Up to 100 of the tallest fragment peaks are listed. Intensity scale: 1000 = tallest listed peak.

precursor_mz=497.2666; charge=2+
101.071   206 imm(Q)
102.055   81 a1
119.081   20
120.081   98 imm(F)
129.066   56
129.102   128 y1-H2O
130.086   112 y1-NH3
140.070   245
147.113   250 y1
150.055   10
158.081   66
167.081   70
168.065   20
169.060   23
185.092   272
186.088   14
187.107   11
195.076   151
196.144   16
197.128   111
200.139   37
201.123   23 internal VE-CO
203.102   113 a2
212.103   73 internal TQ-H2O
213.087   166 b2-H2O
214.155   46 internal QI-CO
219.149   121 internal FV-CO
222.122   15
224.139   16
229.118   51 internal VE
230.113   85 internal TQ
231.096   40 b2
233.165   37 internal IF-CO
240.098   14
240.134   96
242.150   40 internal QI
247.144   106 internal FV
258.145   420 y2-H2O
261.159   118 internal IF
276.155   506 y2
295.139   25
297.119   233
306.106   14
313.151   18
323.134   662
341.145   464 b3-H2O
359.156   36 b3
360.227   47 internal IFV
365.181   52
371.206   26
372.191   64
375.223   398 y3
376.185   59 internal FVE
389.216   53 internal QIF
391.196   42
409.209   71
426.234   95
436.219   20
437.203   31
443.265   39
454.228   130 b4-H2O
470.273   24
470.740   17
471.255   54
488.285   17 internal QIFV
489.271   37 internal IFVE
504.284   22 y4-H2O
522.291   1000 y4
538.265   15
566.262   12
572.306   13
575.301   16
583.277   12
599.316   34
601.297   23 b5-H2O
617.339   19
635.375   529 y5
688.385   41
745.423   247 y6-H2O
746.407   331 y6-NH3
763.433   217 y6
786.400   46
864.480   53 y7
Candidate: ETQIFVEK
Posterior probability: 0.99
Chemical formula: C45H72N10O15
Precursor error: +0.8 ppm
Explained intensity: 69%
Backbone bonds with an ion: 7 of 7
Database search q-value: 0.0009
Measured neutral mass: 992.519 Da
Residues the ladder does not order: none

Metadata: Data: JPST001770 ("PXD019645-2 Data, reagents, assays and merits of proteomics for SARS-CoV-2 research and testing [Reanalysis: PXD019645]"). The peptides result from digestion with trypsin. Instrument of acquisition: Orbitrap Fusion Lumos.